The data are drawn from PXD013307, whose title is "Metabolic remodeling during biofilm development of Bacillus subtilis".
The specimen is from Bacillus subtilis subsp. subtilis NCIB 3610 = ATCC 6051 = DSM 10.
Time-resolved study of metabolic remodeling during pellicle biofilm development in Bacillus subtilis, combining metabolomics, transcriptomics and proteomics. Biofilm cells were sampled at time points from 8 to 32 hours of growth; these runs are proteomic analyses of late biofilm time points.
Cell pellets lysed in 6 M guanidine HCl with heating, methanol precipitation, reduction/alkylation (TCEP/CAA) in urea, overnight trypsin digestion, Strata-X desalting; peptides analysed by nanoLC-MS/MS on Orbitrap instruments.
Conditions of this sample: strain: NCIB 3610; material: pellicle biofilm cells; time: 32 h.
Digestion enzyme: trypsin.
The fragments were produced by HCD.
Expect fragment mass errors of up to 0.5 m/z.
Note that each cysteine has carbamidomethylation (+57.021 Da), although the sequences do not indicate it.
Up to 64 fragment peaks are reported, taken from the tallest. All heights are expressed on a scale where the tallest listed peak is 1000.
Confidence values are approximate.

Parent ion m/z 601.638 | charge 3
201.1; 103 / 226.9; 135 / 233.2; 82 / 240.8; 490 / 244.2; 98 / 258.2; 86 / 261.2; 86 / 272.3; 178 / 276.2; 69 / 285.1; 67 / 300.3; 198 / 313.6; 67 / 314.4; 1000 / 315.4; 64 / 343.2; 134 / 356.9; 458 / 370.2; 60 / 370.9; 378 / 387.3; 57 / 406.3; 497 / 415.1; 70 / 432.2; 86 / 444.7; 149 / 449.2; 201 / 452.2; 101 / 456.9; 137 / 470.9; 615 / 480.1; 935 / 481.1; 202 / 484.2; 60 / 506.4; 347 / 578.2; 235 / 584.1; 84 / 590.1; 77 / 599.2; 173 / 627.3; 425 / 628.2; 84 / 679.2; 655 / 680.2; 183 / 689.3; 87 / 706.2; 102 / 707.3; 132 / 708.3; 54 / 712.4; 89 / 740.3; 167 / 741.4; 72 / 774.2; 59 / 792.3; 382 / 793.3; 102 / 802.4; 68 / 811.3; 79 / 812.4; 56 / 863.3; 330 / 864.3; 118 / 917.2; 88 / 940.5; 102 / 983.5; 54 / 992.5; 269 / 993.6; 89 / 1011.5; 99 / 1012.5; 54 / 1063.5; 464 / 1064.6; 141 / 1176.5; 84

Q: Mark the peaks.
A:
mz,ion
314.4,b5++ or b8+++
480.1,b4
679.2,y5
470.9,b8++
406.3,b7++
240.8,b4++
1063.5,y9
627.3,b5
792.3,y6
370.9,b6++
506.4,b9++
863.3,y7
578.2,y4
481.1,b4 13C
449.2,y3
680.2,y5 13C
740.3,b6
1064.6,y9 13C
343.2,b3
864.3,y7 13C
793.3,y6 13C
940.5,b8
452.2,a4 or b12+++
1011.5,b9
244.2,b2
712.4,a6
432.2,y7++ or y3-NH3
628.2,b5 13C
1176.5,y10
811.3,b7
741.4,b6 13C
1012.5,b9 13C

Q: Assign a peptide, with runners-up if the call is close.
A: RSVHFIAEALTENCR, near certain, 99%

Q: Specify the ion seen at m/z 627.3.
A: That peak, m/z 627.3, is b5: the first 5 residues (RSVHF), charge 1+.